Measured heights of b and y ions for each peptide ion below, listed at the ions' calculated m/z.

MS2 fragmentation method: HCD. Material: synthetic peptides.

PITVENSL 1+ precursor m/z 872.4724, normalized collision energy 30
• 211.14;38 (b2+)
• 312.19;100 (b3+)
• 333.18;9 (y3+)
• 411.26;29 (b4+)
• 462.22;8 (y4+)
• 540.30;44 (b5+)
• 561.29;9 (y5+)
• 654.35;17 (b6+)
• 662.34;6 (y6+)
• 741.38;12 (b7+)

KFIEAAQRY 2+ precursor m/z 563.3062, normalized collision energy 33
• 182.08;15 (y1+)
• 276.17;11 (b2+)
• 338.18;2 (y2+)
• 389.25;8 (b3+)
• 466.24;4 (y3+)
• 472.77;3 (b8++)
• 518.30;2 (b4+)
• 537.28;16 (y4+)
• 589.33;1 (b5+)
• 608.32;40 (y5+)
• 737.36;69 (y6+)
• 850.44;100 (y7+)
• 997.51;82 (y8+)

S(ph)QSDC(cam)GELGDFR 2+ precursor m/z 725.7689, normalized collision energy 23
• 175.12;13 (y1+)
• 296.06;43 (b2+)
• 322.19;83 (y2+)
• 383.10;15 (b3+)
• 437.21;11 (y3+)
• 477.21;6 (y8++)
• 494.24;79 (y4+)
• 498.12;14 (b4+)
• 578.24;9 (y10++)
• 607.32;56 (y5+)
• 736.36;21 (y6+)
• 793.38;57 (y7+)
• 844.22;7 (b7+)
• 953.41;51 (y8+)
• 1068.44;43 (y9+)
• 1129.35;8 (b10+)
• 1155.47;100 (y10+)

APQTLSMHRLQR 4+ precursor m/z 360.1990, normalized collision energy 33
• 169.10;6 (b2+)
• 175.12;32 (y1+)
• 237.15;5 (y5+++)
• 280.83;3 (y6+++)
• 286.68;9 (y4++)
• 297.16;1 (b3+)
• 303.18;6 (y2+)
• 309.84;3 (y7+++)
• 355.21;61 (y5++)
• 381.21;1 (y9+++)
• 416.26;13 (y3+)
• 420.73;42 (y6++)
• 464.25;100 (y7++)
• 520.79;31 (y8++)
• 571.32;30 (y9++)
• 635.35;19 (y10++)
• 709.42;2 (y5+)

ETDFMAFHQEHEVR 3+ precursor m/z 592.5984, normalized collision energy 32
• 175.12;20 (y1+)
• 231.10;8 (b2+)
• 270.65;2 (y4++)
• 274.19;41 (y2+)
• 346.12;6 (b3+)
• 399.20;3 (y6++)
• 403.23;11 (y3+)
• 467.73;93 (y7++)
• 493.19;1 (b4+)
• 540.29;28 (y4+)
• 541.26;60 (y8++)
• 576.78;100 (y9++)
• 642.30;100 (y10++)
• 669.33;31 (y5+)
• 715.84;36 (y11++)
• 773.35;37 (y12++)
• 797.39;58 (y6+)
• 823.87;6 (y13++)
• 934.45;29 (y7+)
• 1081.52;10 (y8+)
• 1152.55;8 (y9+)

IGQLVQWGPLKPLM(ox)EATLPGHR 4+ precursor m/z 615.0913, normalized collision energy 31
• 171.11;10 (b2+)
• 175.12;10 (y1+)
• 233.63;26 (y4++)
• 290.17;4 (y5++)
• 299.17;39 (b3+)
• 369.20;7 (y3+)
• 412.26;10 (b4+)
• 466.25;100 (y4+)
• 511.32;12 (b5+)
• 579.34;11 (y5+)
• 619.32;6 (y11++)
• 639.38;10 (b6+)
• 680.38;36 (y6+)
• 683.37;10 (y12++)
• 751.42;11 (y7+)
• 788.44;20 (y14++)
• 789.45;8 (b14++)
• 816.95;30 (y15++)
• 825.46;12 (b7+)
• 853.97;4 (b15++)
• 880.46;9 (y8+)
• 882.48;8 (b8+)
• 909.99;25 (y16++)
• 974.02;10 (y17++)
• 1237.64;17 (y11+)